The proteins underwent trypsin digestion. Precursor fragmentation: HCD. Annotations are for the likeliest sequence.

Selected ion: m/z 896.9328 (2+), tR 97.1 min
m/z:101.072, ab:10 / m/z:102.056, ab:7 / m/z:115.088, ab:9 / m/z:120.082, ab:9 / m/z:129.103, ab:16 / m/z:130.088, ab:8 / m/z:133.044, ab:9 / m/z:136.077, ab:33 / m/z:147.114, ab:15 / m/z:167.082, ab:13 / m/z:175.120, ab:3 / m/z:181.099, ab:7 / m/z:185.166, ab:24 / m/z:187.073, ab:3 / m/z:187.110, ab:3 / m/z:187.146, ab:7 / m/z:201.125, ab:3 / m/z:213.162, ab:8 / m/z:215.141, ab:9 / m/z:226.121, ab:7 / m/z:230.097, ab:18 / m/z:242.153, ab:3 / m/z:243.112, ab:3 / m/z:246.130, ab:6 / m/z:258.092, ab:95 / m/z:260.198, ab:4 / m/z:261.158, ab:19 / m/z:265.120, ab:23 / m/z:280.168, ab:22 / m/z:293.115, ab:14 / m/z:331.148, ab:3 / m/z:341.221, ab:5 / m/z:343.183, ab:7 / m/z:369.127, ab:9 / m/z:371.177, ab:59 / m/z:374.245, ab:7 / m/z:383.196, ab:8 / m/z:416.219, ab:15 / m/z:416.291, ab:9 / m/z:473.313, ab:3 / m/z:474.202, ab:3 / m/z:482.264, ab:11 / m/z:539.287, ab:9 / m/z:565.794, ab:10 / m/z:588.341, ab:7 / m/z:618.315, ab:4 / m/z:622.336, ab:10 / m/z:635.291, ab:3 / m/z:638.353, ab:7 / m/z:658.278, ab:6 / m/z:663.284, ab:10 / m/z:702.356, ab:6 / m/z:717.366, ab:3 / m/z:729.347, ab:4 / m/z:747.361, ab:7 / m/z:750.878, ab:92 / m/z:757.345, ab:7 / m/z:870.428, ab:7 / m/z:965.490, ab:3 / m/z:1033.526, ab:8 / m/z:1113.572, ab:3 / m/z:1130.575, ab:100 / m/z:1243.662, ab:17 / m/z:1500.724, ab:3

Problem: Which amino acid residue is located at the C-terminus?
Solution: K, lysine.

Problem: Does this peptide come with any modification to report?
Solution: Yes (deamidation on Q2 and carbamidomethylation on C4).

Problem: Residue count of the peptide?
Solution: It has 15 residues.

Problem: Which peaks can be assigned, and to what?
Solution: Imm-Q = 101.072; Imm-E = 102.056; y1-H2O = 129.103; y1-NH3 = 130.088; Imm-C(cam) = 133.044; Imm-Y = 136.077; y1 = 147.114; VI-CO internal = 185.166; VI internal = 213.162; PC(+57.02)-CO internal = 230.097; PC(+57.02) internal = 258.092; y2 = 261.158; a2 = 265.120; b2 = 293.115; PC(+57.02)L internal = 371.177; y3 = 374.245; y4 = 473.313; y10++ = 565.794; y5 = 588.341; y11++ = 622.336; a5 = 635.291; PSTQED internal = 658.278; b5 = 663.284; y12++ = 702.356; y13++ = 750.878; y9 = 1033.526; y10 = 1130.575; y11 = 1243.662

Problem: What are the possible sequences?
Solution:
1. YQ(+0.98)PC(+57.02)LPSTQEDVINK (0.99)

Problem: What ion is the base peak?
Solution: It is y10 at m/z 1130.575: the last 10 residues (PSTQEDVINK), charge 1+.

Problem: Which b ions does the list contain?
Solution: b2 and b5.

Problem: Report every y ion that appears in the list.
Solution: y1, y2, y3, y4, y5, y9, y10, y11, y12 and y13.

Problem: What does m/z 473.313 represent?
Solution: The peak at m/z 473.313 comes from y4, that is, the last 4 residues (VINK), charge 1+.